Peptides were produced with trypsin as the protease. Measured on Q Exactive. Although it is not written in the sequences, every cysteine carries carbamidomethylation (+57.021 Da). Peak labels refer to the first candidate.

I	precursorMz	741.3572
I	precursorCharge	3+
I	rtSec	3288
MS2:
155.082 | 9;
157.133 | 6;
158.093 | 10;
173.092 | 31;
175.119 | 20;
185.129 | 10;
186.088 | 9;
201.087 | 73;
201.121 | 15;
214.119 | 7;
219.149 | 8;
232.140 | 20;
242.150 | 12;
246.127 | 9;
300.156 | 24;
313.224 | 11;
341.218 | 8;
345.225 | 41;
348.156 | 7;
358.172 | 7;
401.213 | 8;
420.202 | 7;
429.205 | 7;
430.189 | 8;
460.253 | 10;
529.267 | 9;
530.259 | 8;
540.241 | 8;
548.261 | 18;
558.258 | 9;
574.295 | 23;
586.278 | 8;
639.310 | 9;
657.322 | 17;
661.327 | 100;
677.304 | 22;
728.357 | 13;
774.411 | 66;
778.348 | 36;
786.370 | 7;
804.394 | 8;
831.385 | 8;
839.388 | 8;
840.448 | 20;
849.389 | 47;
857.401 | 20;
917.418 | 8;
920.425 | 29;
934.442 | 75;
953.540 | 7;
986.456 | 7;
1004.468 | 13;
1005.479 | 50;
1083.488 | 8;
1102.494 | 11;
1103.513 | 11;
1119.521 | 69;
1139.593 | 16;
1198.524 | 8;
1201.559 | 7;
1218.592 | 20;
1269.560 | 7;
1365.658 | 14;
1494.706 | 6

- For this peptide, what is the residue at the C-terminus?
  Arginine, written R.

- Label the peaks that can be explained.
  158.093  y1-NH3
173.092  a2
175.119  y1
186.088  internal NA
201.087  b2
214.119  internal VN
232.140  y2
300.156  b3
345.225  y3
348.156  internal AEF
460.253  y4
529.267  b6
574.295  y5
586.278  b7
639.310  b8-H2O
657.322  b8
661.327  y6
728.357  b9
774.411  y7
839.388  b10-H2O
857.401  b10
917.418  y8-NH3
934.442  y8
986.456  b11-H2O
1004.468  b11
1005.479  y9
1102.494  y10-NH3
1119.521  y10
1201.559  y11-NH3
1218.592  y11
1365.658  y12
1494.706  y13

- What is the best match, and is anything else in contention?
    AEVTGAGAAEFVNACLSNDLGR: 99%

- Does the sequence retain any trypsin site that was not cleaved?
  No.